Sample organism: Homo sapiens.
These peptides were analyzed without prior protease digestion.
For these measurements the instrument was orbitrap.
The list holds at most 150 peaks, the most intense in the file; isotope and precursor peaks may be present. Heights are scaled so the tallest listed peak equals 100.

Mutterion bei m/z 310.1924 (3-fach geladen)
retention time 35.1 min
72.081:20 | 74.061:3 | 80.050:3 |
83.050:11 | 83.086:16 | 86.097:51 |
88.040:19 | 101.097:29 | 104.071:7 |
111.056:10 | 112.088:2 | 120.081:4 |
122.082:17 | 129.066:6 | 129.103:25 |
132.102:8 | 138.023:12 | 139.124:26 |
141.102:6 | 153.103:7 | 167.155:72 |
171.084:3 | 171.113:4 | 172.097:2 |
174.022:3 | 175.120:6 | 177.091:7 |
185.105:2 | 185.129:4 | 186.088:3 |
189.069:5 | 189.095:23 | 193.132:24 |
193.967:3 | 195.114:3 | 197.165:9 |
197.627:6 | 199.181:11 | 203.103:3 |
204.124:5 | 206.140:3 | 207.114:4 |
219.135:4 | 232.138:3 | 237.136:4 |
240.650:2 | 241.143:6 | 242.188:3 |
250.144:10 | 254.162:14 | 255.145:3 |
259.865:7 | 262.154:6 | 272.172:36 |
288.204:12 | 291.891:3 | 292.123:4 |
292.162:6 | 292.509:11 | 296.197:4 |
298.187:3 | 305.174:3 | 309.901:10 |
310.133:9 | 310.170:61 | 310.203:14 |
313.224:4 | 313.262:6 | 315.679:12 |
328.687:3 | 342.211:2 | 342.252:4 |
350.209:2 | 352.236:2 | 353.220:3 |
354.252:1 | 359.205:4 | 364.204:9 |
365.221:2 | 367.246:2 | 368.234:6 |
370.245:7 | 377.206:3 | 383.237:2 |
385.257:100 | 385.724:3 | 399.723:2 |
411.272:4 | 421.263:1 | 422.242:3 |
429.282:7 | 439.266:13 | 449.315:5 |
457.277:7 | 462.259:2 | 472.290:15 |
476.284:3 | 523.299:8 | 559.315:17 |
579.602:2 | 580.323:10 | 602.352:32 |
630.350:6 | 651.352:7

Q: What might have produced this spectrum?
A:
- KIAGSSPRL (confidence 0.99)

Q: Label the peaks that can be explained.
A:
mz,ion
132.102,y1
288.204,y2
385.257,y3
193.132,y3^2
472.290,y4
559.315,y5
242.188,b2
313.224,b3
370.245,b4
457.277,b5
367.246,y3-H2O
368.234,y3-NH3
296.197,b3-NH3
352.236,b4-H2O
353.220,b4-NH3
439.266,b5-H2O
342.252,a4
429.282,a5
86.097,imm(L/I)
112.088,imm(R-NH3)

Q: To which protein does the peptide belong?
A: Condensin-2 complex subunit D3 (NCAPD3, P42695), residues 724 to 732.

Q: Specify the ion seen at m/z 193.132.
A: The ion y3^2 gives the peak at m/z 193.132; it corresponds to the last 3 residues (PRL), charge 2+.

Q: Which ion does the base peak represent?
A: The peak at m/z 385.257 is assigned to y3, which represents the last 3 residues (PRL), charge 1+.